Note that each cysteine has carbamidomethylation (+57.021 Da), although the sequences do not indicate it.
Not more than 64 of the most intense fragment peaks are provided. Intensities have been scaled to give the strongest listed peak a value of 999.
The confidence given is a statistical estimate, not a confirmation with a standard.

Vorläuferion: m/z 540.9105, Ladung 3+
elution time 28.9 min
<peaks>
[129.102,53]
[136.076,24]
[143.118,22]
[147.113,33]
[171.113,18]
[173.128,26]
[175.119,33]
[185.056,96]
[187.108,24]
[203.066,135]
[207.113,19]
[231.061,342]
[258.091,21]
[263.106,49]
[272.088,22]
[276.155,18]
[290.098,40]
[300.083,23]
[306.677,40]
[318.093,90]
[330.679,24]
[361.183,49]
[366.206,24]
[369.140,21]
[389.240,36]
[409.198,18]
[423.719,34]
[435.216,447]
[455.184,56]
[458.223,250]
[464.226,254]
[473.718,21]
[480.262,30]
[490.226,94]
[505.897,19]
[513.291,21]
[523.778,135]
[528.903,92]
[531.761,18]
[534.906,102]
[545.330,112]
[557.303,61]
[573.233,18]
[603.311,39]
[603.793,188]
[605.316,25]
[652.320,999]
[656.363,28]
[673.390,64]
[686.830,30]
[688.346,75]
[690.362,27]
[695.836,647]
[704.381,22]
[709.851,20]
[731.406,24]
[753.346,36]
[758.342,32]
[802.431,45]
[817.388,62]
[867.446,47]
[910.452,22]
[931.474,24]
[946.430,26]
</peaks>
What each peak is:
y1 175.119
y3 361.183
y4 490.226
y5 603.311
y6 731.406
y6^2 366.206
y7^2 423.719
y8^2 480.262
y9^2 523.778
y10^2 603.793
y11^2 652.320
y11^3 435.216
y12^2 695.836
y12^3 464.226
y13^2 753.346
b2 231.061
b3 318.093
y12-H2O^2 686.830
b3-H2O 300.083
a2 203.066
a3 290.098
precursor-H2O^3 534.906
int PC 258.091
int PCSLD 573.233
Proposed peptide: DDSPCSLDKLEADR 99%
Modified residues: only the fixed ones
Formula: C64H105N19O28S
Backbone bonds with an ion: 12 of 13
Measured neutral mass: 1619.710 Da

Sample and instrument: The sample: run type: standard. The data were collected using HCD fragmentation. No biological sample was used; the peptides were synthesised.